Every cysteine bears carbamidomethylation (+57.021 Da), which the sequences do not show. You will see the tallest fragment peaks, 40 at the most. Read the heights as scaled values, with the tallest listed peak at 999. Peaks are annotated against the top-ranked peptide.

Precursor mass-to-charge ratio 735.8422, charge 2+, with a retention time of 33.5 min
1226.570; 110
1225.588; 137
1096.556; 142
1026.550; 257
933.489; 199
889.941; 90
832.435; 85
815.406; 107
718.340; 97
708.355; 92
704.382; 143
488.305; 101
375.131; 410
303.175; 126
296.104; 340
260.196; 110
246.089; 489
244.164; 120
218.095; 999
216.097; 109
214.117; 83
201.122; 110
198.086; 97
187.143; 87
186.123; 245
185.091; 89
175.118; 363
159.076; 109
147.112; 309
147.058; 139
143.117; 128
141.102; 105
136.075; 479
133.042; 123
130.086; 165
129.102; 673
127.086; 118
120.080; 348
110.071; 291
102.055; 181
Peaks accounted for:
147.11 → y1 +K
260.20 → y2 +I
488.31 → y4 +DI
704.38 → y6 +SE
832.44 → y7 +Q
933.49 → y8 +T
1096.56 → y9 +Y
1225.59 → y10 +E
246.09 → b2 +[Carbamyl]-MA
375.13 → b3 +E
129.10 → y1-18
130.09 → y1-17
815.41 → y7-17
147.06 → a1
218.10 → a2
198.09 → internal-QS-18
216.10 → internal-QS
102.06 → E immonium
136.08 → Y immonium
Peptide candidates:
- [Carbamyl]-MAEYTQSEDIIK - 0.85
- other - 0.15
Chemical formula: C62H99N15O24S
Calculated mass: 1469.6708 Da
Error: -0.7 ppm
Bonds covered: 8 of 11
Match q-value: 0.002
Protein match: Transketolase (PTTT1_LOCUS46362, A0A8J9SVE5)
Location: 211-222
Species: Phaeodactylum tricornutum
Stretches of unproven order: M1-A2, S7-E8, D9-I10

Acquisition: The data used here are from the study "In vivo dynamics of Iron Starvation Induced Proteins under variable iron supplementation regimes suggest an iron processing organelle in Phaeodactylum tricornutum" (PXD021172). The sample analysed here came from Phaeodactylum tricornutum. Sample details: material: cells. Enzyme: trypsin. Source instrument: Q Exactive Plus.